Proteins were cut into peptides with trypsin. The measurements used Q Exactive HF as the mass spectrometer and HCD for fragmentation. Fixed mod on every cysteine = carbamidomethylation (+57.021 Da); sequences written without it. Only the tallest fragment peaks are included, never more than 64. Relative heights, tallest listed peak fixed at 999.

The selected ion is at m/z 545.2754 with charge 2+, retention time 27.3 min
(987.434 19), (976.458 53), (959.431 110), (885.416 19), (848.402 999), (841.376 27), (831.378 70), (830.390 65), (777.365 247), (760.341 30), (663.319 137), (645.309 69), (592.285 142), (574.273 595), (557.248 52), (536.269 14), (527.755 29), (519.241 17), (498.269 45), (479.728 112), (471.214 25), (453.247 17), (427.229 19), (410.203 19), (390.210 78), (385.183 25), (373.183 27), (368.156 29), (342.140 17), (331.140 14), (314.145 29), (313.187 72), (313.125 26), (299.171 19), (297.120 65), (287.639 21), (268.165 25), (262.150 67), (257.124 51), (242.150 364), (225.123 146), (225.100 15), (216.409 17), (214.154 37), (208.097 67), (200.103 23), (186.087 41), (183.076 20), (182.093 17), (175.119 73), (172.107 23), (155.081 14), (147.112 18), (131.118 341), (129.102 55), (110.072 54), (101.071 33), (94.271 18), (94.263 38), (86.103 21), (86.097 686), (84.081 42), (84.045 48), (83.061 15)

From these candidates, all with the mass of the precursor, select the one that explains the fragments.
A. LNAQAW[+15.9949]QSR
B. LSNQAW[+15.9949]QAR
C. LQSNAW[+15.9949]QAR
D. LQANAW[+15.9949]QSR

LQANAW[+15.9949]QSR, labeled D. A count of matched b and y ions gives 9 for A, 2 for B, 4 for C and 12 for D.

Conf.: highly likely
Fragment ions:
  848.402 y_7
  86.097 imm. L/I
  574.273 y_4-H2O
  242.150 b_2
  777.365 y_6
  225.123 b_2-NH3
  592.285 y_4
  663.319 y_5
  479.728 y_8-H2O 2+
  959.431 y_8-NH3
  390.210 y_3
  175.119 y_1
  313.187 b_3
  831.378 y_7-NH3
  645.309 y_5-H2O
  262.150 y_2
  830.390 y_7-H2O
  976.458 y_8
  257.124 internal-ANA
  84.045 imm. Q-NH3
  498.269 b_5
  186.087 internal-AN
  214.154 a_2
  101.071 imm. Q
  760.341 y_6-NH3
  314.145 internal-QAN
  373.183 y_3-NH3
  385.183 internal-QANA
  172.107 internal-QA-CO
  200.103 internal-QA
  287.639 y_4-H2O 2+
  427.229 b_4
  410.203 b_4-NH3
  536.269 prec-H2O 2+
  331.140 internal-W[+15.9949]Q